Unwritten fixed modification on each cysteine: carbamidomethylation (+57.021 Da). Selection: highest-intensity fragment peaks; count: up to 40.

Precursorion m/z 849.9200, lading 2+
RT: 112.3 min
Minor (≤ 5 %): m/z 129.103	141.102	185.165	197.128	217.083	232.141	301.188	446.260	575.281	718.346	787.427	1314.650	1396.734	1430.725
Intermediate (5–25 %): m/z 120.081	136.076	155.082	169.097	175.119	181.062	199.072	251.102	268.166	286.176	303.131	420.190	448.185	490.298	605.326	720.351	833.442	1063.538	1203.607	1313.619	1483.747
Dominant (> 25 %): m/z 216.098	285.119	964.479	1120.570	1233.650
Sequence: SQSYIGVMIDDLTTR, probability 99%
Modified residues: none
Calculated monoisotopic mass: 1697.8294 Da
Matched intensity: 78%
Bonds covered: 11 of 14
Protein: tRNA uridine 5-carboxymethylaminomethyl modification enzyme MnmG (mnmG, A1AXX7)
Residues: 402-416
Protein's organism: Paracoccus denitrificans
Order not shown by the fragments: S1-Q2, L12-T14
Annotated peaks:
- 136.076: imm Y
- 175.119: y1
- 199.072: b2-NH3
- 216.098: b2
- 251.102: internal SY
- 285.119: b3-H2O
- 303.131: b3
- 448.185: b4-H2O
- 490.298: y4
- 605.326: y5
- 718.346: b7-NH3
- 720.351: y6
- 833.442: y7
- 964.479: y8
- 1063.538: y9
- 1120.570: y10
- 1233.650: y11
- 1396.734: y12
- 1483.747: y13

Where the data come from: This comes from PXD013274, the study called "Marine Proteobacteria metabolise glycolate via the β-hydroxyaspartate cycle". The sample comes from Paracoccus denitrificans PD1222. Experimental condition: strain: PD1222; material: cells; time: mid-exponential phase; extract: SDS lysate, tryptic peptides (SP3). Peptides were generated by digestion with trypsin. MS instrument: Q Exactive.